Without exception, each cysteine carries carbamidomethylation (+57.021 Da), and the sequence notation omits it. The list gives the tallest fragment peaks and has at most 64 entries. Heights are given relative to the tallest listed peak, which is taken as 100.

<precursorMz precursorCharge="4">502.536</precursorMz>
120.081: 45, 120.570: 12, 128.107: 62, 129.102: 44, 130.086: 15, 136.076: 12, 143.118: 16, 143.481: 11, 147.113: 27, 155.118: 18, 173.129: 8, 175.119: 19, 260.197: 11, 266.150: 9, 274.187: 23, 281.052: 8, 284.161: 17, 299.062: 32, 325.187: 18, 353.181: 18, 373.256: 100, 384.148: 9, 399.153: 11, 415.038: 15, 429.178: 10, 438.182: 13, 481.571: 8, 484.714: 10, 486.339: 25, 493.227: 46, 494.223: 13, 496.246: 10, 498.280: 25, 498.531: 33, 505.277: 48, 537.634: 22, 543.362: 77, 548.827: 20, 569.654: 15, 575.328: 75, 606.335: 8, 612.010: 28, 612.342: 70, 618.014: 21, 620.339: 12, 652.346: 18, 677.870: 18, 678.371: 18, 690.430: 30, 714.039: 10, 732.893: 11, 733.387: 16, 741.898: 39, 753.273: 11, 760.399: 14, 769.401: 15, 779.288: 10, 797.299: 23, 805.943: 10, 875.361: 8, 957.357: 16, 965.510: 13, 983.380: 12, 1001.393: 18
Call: [Acetyl]-LQLKQEEIRADNGPIIK
Conf.: probable
Alternative assignments: n/a
Mods: acetylation on the N-terminus | Formula: C88H151N25O28 | Calculated monoisotopic mass: 2006.1160 Da | Explained intensity: 36% | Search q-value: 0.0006 | From protein: Chromosome condensation protein dpy-27 (dpy-27, P48996) | Species: Caenorhabditis elegans | Measured neutral mass: 2006.115 Da | Order not fixed by the main ion series: I8-G13, P14-I15
Assigned peaks:
120.081: 45 unassigned, 120.570: 12 unassigned, 128.107: 62 a(1), 129.102: 44 y(1)-H2O, 130.086: 15 y(1)-NH3, 136.076: 12 unassigned, 143.118: 16 unassigned, 143.481: 11 unassigned, 147.113: 27 y(1), 155.118: 18 unassigned, 173.129: 8 unassigned, 175.119: 19 unassigned, 260.197: 11 y(2), 266.150: 9 b(2)-H2O, 274.187: 23 unassigned, 281.052: 8 unassigned, 284.161: 17 b(2), 299.062: 32 unassigned, 325.187: 18 unassigned, 353.181: 18 unassigned, 373.256: 100 unassigned, 384.148: 9 unassigned, 399.153: 11 unassigned, 415.038: 15 unassigned, 429.178: 10 unassigned, 438.182: 13 unassigned, 481.571: 8 unassigned, 484.714: 10 unassigned, 486.339: 25 unassigned, 493.227: 46 unassigned, 494.223: 13 unassigned, 496.246: 10 unassigned, 498.280: 25 precursor-NH3 4+, 498.531: 33 precursor-NH3 4+ 13C, 505.277: 48 unassigned, 537.634: 22 y(14) 3+, 543.362: 77 unassigned, 548.827: 20 y(10) 2+, 569.654: 15 unassigned, 575.328: 75 y(15) 3+, 606.335: 8 unassigned, 612.010: 28 unassigned, 612.342: 70 unassigned, 618.014: 21 y(16) 3+, 620.339: 12 unassigned, 652.346: 18 unassigned, 677.870: 18 y(12) 2+, 678.371: 18 y(12) 2+ 13C, 690.430: 30 unassigned, 714.039: 10 unassigned, 732.893: 11 y(13)-H2O 2+, 733.387: 16 y(13)-NH3 2+, 741.898: 39 y(13) 2+, 753.273: 11 unassigned, 760.399: 14 b(13)-H2O 2+, 769.401: 15 b(13) 2+, 779.288: 10 unassigned, 797.299: 23 unassigned, 805.943: 10 y(14) 2+, 875.361: 8 unassigned, 957.357: 16 unassigned, 965.510: 13 unassigned, 983.380: 12 unassigned, 1001.393: 18 unassigned

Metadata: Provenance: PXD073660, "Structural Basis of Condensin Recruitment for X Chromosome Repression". Sample: Caenorhabditis elegans. Sample conditions: treatment: BS3 cross-linking; dose: 0.5 mM BS3; extract: in-gel trypsin digest of cross-linked bands. Proteins were subjected to digestion with trypsin. Acquisition was done on Orbitrap Ascend.